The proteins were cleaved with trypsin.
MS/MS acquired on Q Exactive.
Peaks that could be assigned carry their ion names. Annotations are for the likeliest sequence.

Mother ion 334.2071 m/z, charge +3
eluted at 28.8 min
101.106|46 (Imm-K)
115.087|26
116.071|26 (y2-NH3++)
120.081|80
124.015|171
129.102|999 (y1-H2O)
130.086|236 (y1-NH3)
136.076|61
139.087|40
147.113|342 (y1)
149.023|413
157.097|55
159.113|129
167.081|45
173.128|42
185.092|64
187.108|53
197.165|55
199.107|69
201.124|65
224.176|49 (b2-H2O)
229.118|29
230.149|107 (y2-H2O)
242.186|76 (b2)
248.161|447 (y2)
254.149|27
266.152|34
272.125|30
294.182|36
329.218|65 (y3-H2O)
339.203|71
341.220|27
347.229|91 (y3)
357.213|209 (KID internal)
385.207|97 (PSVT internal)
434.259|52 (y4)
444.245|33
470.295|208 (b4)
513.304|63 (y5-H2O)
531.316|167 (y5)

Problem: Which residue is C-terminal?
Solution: Lysine, i.e. K.

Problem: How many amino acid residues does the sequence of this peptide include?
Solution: 9 residues in total.

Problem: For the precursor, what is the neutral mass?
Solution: By the relation M = (m/z − 1.00728) × 3, M is 999.599 Da.

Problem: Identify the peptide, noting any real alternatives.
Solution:
1) IKIDPSVTK - 0.95

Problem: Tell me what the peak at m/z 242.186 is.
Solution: mz=242.186; ion=b2; description=the first 2 residues (IK), charge 1+